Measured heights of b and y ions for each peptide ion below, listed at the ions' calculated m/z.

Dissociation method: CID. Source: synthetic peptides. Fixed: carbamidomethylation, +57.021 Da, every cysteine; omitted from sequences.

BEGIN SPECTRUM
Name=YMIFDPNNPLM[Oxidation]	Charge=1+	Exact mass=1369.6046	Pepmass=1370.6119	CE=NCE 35
# M/Z	abundance	annotation
408.20	1	b(3)
490.23	9	y(4)
555.26	1	b(4)
604.28	5	y(5)
670.29	8	b(5)
701.33	100	y(6)
767.34	2	b(6)
816.36	54	y(7)
881.39	9	b(7)
963.42	25	y(8)
995.43	90	b(8)
1076.51	20	y(9)
1092.48	7	b(9)
1205.57	59	b(10)
1207.55	1	y(10)
END SPECTRUM

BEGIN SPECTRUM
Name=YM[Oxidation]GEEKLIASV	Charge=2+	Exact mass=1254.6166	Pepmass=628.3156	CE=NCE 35
# M/Z	abundance	annotation
205.12	35	y(2)
276.16	27	y(3)
311.11	23	b(2)
368.13	3	b(3)
389.24	9	y(4)
434.20	3	b(7) 2+
444.76	2	y(8) 2+
490.74	7	b(8) 2+
497.17	18	b(4)
502.32	2	y(5)
526.26	21	b(9) 2+
546.78	13	y(10) 2+
569.78	90	b(10) 2+
754.31	5	b(6)
759.46	16	y(7)
867.39	22	b(7)
888.50	5	y(8)
945.53	86	y(9)
980.48	94	b(8)
1051.51	100	b(9)
1092.56	1	y(10)
1138.54	4	b(10)
END SPECTRUM

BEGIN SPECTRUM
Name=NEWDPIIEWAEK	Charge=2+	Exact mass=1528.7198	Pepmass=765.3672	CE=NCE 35
# M/Z	abundance	annotation
244.09	20	b(2)
276.16	5	y(2)
347.19	6	y(3)
388.20	2	y(6) 2+
430.17	30	b(3)
493.27	3	y(8) 2+
533.27	20	y(4)
545.20	36	b(4)
642.25	8	b(5)
643.82	26	y(10) 2+
662.31	33	y(5)
708.35	23	y(11) 2+
775.40	11	y(6)
868.42	18	b(7)
888.48	11	y(7)
985.54	100	y(8)
997.46	19	b(8)
1100.56	71	y(9)
1183.54	7	b(9)
1254.58	9	b(10)
1286.64	76	y(10)
1383.62	10	b(11)
1415.68	1	y(11)
END SPECTRUM

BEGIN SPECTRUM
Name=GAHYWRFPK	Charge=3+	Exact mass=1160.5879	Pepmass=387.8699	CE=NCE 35
# M/Z	abundance	annotation
129.07	19	b(2)
147.11	6	y(1)
196.12	1	y(3) 2+
215.10	1	b(4) 2+
244.17	4	y(2)
266.12	13	b(3)
274.17	2	y(4) 2+
308.14	1	b(5) 2+
367.21	18	y(5) 2+
391.23	1	y(3)
429.19	5	b(4)
448.74	57	y(6) 2+
459.72	47	b(7) 2+
508.25	26	b(8) 2+
517.27	100	y(7) 2+
547.34	3	y(4)
552.79	2	y(8) 2+
615.27	2	b(5)
733.41	6	y(5)
771.37	1	b(6)
896.48	2	y(6)
918.44	2	b(7)
END SPECTRUM

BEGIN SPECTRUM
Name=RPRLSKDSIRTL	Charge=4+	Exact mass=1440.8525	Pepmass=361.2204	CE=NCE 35
# M/Z	abundance	annotation
132.10	8	y(1)
137.43	1	b(3) 3+
175.12	3	b(4) 3+
195.13	1	y(3) 2+
204.13	1	b(5) 3+
205.63	3	b(3) 2+
233.15	4	y(2)
246.83	3	b(6) 3+
251.67	2	y(4) 2+
254.16	3	b(2)
262.18	3	b(4) 2+
278.17	3	y(7) 3+
285.17	100	b(7) 3+
295.19	6	y(5) 2+
305.69	16	b(5) 2+
307.18	1	y(8) 3+
314.18	19	b(8) 3+
351.88	7	b(9) 3+
352.70	70	y(6) 2+
369.74	28	b(6) 2+
389.25	60	y(3)
396.91	2	y(10) 3+
403.91	13	b(10) 3+
410.26	7	b(3)
416.75	2	y(7) 2+
427.25	28	b(7) 2+
429.26	6	y(11) 3+
437.59	26	b(11) 3+
460.26	2	y(8) 2+
470.77	7	b(8) 2+
502.33	24	y(4)
516.81	1	y(9) 2+
523.35	1	b(4)
527.31	2	b(9) 2+
589.37	21	y(5)
594.86	4	y(10) 2+
610.38	1	b(5)
643.38	4	y(11) 2+
704.39	2	y(6)
738.47	1	b(6)
END SPECTRUM

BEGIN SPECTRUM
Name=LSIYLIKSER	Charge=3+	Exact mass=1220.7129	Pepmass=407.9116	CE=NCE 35
# M/Z	abundance	annotation
175.12	1	y(1)
196.10	1	y(3) 2+
201.12	8	b(2)
260.15	1	y(4) 2+
304.16	1	y(2)
314.21	1	b(3)
316.69	1	y(5) 2+
373.23	3	y(6) 2+
391.19	2	y(3)
416.27	1	b(7) 2+
454.76	15	y(7) 2+
459.79	1	b(8) 2+
477.27	1	b(4)
511.31	55	y(8) 2+
519.29	1	y(4)
524.31	1	b(9) 2+
554.82	100	y(9) 2+
590.35	1	b(5)
632.37	1	y(5)
703.44	1	b(6)
745.46	1	y(6)
831.53	1	b(7)
908.52	1	y(7)
END SPECTRUM